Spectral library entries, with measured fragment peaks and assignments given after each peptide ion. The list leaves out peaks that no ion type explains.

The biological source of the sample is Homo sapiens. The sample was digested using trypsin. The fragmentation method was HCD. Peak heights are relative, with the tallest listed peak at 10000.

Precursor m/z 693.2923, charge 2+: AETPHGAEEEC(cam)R
102.055; 417 = immonium E / 110.072; 1475 = immonium H / 173.093; 1245 = a2 / 175.119; 923 = y1 / 195.089; 346 = int HG / 201.088; 4057 = b2
207.125; 1064 = int PH-CO / 235.120; 3298 = int PH / 284.125; 650 = b3-H2O / 292.141; 360 = int PHG / 302.135; 1238 = b3 / 318.123; 296 = y2-NH3
335.150; 2791 = y2 / 464.191; 631 = y3 / 485.195; 365 = y8-H2O++ / 492.220; 283 = int PHGAE / 494.202; 10000 = y8++ / 518.239; 255 = b5-H2O
533.723; 2898 = y9-H2O++ / 536.248; 724 = b5 / 542.729; 7739 = y9++ / 575.253; 249 = b6-H2O / 584.247; 1809 = y10-H2O++ / 593.249; 2388 = y10++
648.768; 353 = y11-H2O++ / 657.769; 251 = y11++ / 664.307; 338 = b7 / 684.287; 1961 = parent-H2O++ / 722.277; 1238 = y5 / 793.318; 1793 = y6
850.338; 9002 = y7 / 922.396; 264 = b9 / 987.395; 2801 = y8 / 1051.439; 439 = b10 / 1084.450; 3719 = y9 / 1185.488; 528 = y10
Est. probability: 0.99